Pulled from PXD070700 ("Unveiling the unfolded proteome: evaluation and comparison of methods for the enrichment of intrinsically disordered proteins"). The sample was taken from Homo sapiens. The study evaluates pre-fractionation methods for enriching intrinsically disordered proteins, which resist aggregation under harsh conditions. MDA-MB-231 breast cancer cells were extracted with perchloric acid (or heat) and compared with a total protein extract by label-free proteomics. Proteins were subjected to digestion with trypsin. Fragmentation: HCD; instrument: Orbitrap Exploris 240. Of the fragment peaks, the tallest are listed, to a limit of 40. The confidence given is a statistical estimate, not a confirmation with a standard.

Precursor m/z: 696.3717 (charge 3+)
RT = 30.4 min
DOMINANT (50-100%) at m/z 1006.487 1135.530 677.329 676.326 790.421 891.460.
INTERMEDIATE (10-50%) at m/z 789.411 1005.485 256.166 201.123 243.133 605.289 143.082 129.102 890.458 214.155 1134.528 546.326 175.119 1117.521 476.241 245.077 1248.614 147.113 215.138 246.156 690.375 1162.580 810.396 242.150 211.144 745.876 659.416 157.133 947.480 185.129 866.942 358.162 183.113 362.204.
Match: QLLLESQSQLDAAKSEAQK
How sure: 0.90
Molecular formula: C88H151N25O33
Theoretical neutral mass: 2086.0906 Da
Mass error: +1.3 ppm
Explained intensity: 13%
Backbone bonds with an ion: 7 of 18
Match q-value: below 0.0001
Source protein: Ribosome-binding protein 1 (RRBP1, Q9P2E9)
Location: 1228-1246
Organism: Homo sapiens
Observed mass: 2086.093 Da
Annotation: 129.102: y1-H2O | 147.113: y1 | 214.155: a2 | 242.150: b2 | 690.375: y6 | 745.876: y14++ | 810.396: y15++ | 866.942: y16++ | 947.480: y9
Apparently also in the isolation window: AALEDTLAETEAR, charge 2, m/z 695.35; its peaks: 143.082: b2 | 175.119: y1 | 246.156: y2 | 256.166: b3 | 605.289: y5 | 676.326: y6 | 789.411: y7 | 890.458: y8 | 1005.485: y9 | 1134.528: y10